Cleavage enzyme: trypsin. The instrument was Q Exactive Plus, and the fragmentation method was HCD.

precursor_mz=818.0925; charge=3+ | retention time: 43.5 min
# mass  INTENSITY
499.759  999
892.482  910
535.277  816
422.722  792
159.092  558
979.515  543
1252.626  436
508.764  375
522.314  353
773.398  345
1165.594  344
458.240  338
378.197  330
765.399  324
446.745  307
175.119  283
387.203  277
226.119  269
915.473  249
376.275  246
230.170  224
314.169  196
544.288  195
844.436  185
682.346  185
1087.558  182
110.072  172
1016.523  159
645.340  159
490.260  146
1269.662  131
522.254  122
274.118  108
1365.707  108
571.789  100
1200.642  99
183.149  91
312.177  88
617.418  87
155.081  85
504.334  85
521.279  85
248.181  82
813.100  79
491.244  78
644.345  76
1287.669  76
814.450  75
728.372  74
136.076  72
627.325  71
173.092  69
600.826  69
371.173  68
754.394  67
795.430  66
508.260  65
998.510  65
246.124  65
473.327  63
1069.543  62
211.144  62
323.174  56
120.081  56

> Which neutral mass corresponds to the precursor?
M = (m/z − 1.00728) × 3 = 2451.256 Da.

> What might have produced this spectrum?
- (tmt)-ENATQAATALSWSPLC(cam)PIHR, 0.99

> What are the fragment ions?
- 892.482: y7+
- 159.092: imm W
- 979.515: y8+
- 1252.626: y10+
- 522.314: y4+
- 773.398: b5+
- 1165.594: y9+
- 458.240: internal-ALSW
- 446.745: y7++
- 175.119: y1+
- 387.203: internal-LSW
- 915.473: b7+
- 230.170: tag ion
- 544.288: b3+
- 844.436: b6+
- 682.346: y5+
- 1087.558: b9+
- 110.072: imm H
- 1016.523: b8+
- 645.340: b4+
- 490.260: y8++
- 1269.662: b11-H2O+
- 274.118: internal-SW
- 1365.707: y11+
- 1200.642: b10+
- 183.149: internal-PL-CO
- 312.177: y2+
- 155.081: internal-AT-H2O
- 1287.669: b11+
- 627.325: b4-H2O+
- 173.092: internal-AT
- 371.173: internal-WSP
- 795.430: y6+
- 998.510: b8-H2O+
- 246.124: internal-SW-CO
- 1069.543: b9-H2O+
- 211.144: internal-PL

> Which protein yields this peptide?
Dihydropteroate synthase (folP, A0ABX6NDA0), residues 268 to 287.